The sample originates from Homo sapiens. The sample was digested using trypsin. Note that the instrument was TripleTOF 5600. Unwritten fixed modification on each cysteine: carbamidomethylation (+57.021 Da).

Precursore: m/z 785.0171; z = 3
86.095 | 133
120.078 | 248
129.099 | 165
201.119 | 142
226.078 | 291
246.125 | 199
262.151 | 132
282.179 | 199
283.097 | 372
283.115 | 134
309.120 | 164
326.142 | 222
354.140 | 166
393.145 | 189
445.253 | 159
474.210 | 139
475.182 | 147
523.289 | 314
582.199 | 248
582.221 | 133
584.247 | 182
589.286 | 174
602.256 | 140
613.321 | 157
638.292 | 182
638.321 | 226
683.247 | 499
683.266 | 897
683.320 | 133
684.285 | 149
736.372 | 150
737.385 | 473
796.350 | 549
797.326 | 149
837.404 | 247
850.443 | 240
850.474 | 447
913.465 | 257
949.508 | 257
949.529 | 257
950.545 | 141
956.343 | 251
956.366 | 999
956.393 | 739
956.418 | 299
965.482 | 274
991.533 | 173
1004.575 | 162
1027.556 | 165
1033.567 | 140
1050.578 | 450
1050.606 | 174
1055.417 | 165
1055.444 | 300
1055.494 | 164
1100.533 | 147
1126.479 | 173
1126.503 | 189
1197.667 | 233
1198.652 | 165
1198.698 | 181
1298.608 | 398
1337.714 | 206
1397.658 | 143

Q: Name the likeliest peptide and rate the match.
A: KPESFFTQFDAVCLTCCSR
Certainty: confident, 99%

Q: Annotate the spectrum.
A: 86.095 is immonium L/I | 120.078 is immonium F | 262.151 is y2 | 283.097 is y4-NH3 2+ | 582.221 is y4 | 683.266 is y5 | 736.372 is b6 | 796.350 is y6 | 837.404 is b7 | 956.366 is y7 | 956.418 is y15 2+ | 965.482 is b8 | 1055.444 is y8 | 1126.479 is y9 | 1298.608 is b11 | 1397.658 is b12

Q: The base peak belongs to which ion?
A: m/z 956.366 = y7; the last 7 residues (CLTCCSR), charge 1+.

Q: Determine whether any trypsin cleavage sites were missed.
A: No.

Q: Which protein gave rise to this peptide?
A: SUMO-activating enzyme subunit 1 (SAE1, Q9UBE0), residues 118 to 136.